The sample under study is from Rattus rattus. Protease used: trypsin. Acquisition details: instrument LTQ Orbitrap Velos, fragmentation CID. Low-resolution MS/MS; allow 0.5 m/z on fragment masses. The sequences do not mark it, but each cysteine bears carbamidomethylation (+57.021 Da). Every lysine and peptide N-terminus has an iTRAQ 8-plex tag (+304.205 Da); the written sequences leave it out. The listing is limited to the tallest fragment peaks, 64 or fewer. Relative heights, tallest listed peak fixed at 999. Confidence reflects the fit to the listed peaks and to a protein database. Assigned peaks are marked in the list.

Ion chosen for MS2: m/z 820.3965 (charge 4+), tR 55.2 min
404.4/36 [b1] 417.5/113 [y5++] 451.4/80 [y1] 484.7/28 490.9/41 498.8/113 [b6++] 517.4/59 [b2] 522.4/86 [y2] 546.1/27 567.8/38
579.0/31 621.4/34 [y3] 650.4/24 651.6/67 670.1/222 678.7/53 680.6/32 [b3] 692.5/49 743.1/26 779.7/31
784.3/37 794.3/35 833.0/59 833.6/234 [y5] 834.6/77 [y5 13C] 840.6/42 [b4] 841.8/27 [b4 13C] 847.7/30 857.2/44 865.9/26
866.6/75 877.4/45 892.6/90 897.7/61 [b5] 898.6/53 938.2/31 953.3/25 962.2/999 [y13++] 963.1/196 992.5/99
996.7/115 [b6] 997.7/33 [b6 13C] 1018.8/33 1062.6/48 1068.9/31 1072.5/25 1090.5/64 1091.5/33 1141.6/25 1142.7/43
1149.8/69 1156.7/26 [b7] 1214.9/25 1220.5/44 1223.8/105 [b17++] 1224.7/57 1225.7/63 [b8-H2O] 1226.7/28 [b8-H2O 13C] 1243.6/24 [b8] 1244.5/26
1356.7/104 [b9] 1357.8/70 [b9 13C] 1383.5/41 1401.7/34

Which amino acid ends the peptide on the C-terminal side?
That is lysine (K).

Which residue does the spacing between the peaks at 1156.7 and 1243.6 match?
Peak-to-peak difference 86.9; matches serine (S), residue mass 87.0.

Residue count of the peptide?
22 residues in total.

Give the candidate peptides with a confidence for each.
- VLYCGVCSLPTEYCEYM[Oxidation]PDVAK (prob. 99%)

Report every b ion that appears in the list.
b1, b2, b3, b4, b5, b6, b7, b8, b9 and b17.

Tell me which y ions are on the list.
y1, y2, y3, y5 and y13.

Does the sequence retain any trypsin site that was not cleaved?
It has none.

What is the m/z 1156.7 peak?
m/z: 1156.7 | Ion: b7 | Description: the first 7 residues (VLYCGVC), charge 1+